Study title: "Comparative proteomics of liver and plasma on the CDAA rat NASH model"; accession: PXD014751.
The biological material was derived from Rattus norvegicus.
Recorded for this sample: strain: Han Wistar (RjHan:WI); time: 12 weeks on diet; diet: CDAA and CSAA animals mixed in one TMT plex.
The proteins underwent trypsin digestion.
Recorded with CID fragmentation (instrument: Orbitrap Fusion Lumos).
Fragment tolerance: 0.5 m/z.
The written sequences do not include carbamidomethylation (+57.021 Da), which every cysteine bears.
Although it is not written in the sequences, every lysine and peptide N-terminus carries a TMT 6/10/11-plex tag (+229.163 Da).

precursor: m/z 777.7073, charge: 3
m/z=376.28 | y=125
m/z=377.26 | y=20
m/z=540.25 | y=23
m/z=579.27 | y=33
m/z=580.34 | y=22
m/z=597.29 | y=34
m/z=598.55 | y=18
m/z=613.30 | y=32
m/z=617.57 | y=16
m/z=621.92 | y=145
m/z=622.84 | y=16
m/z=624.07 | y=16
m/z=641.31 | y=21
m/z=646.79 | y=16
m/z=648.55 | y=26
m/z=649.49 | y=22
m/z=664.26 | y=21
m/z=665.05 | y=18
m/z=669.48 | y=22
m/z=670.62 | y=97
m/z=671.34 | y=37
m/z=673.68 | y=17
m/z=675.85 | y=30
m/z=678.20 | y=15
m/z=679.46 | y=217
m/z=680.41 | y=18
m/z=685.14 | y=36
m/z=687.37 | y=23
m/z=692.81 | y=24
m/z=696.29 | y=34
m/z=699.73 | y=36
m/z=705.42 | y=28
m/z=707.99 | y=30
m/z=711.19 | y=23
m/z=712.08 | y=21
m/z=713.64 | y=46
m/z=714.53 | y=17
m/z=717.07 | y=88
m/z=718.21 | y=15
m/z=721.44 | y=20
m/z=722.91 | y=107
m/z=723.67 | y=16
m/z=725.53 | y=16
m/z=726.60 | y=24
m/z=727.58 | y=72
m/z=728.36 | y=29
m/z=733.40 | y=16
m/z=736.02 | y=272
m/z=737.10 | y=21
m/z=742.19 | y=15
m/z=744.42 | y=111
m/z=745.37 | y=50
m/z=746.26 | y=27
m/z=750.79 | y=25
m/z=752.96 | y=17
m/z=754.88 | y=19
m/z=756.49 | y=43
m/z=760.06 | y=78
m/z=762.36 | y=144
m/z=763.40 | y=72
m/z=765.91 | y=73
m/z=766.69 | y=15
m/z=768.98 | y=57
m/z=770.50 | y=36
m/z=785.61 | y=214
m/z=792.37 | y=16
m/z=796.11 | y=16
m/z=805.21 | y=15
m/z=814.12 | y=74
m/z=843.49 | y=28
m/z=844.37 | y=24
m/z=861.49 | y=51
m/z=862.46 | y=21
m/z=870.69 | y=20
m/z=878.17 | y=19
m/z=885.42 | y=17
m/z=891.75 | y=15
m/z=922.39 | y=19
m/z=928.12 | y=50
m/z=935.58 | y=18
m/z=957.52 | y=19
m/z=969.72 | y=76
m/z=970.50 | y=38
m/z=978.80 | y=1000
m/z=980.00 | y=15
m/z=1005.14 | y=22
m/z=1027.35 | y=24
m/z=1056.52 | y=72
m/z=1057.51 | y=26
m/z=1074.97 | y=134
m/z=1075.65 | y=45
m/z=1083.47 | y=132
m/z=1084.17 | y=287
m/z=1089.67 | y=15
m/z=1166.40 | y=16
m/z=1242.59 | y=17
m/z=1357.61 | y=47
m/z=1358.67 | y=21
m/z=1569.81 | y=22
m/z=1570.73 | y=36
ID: FYTEDGNWDLVGNNTPIF
Confidence: highly likely, 90%
PTMs: only the fixed ones | Theoretical neutral mass: 2330.1058 Da | Precursor error: -2.5 ppm | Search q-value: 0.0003
Ions assigned: b15(2+) (978.80); b10(2+) (736.02); b9(2+) (679.46); b11(2+) (785.61); b8(2+) (621.92); y7 (762.36); b17-H2O(2+) or b17-NH3(2+) (1074.97); b17(2+) (1083.47); y3 (376.28); y7-H2O (744.42); b9-H2O(2+) (670.62); b12(2+) (814.12); y7 isotope (763.40); b7 (1056.52); y8 (861.49); b14(2+) (928.12); b9 (1357.61); b4 (770.50); a3 (613.30); y6 (705.42); y8-H2O (843.49); b7 isotope (1057.51); b2 (540.25); y6-H2O (687.37); b11 (1569.81); b9 isotope (1358.67); b3 (641.31); y8 isotope (862.46)